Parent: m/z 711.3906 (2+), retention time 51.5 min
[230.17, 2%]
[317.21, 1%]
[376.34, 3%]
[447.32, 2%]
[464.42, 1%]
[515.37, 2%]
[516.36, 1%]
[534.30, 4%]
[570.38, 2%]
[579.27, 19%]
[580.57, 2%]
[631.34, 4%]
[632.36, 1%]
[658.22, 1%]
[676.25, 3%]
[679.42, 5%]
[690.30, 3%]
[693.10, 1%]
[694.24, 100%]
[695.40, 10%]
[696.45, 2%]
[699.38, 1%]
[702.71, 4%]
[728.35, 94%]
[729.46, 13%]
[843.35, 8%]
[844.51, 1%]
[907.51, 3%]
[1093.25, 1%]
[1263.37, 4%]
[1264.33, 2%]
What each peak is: 376.34: y1, 447.32: y2, 534.30: y3, 631.34: y4, 728.35: y5, 843.35: y6, 317.21: b1, 579.27: b3, 694.24: b4, 676.25: b4-H2O, 632.36: y4+i, 695.40: b4+i, 729.46: y5+i, 844.51: y6+i
Ranked matches: {"[+229.1629]-SFDDPPSAK[+229.1629]": "confident, 99%"}
Modifications: a TMT 6/10/11-plex tag on the N-terminus and a TMT 6/10/11-plex tag on K9
Molecular formula: C58[13C]8H102N12[15N]2O20
Matched intensity: 88%
Observed mass: 1420.767 Da
Stretches of unproven order: F2-D3

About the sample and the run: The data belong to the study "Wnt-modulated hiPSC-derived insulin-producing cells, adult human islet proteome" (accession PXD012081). Sample origin: Homo sapiens. Sample conditions: run type: fraction series; material: hiPSC-derived pancreatic endocrine cells and adult pancreatic islets (mixed in TMT pool); extract: basic pH reversed-phase peptide fraction. Proteolytic enzyme: trypsin. Tandem mass spectra were obtained on Orbitrap Fusion by means of CID fragmentation. The fragment scans are low resolution (about ±0.5 m/z).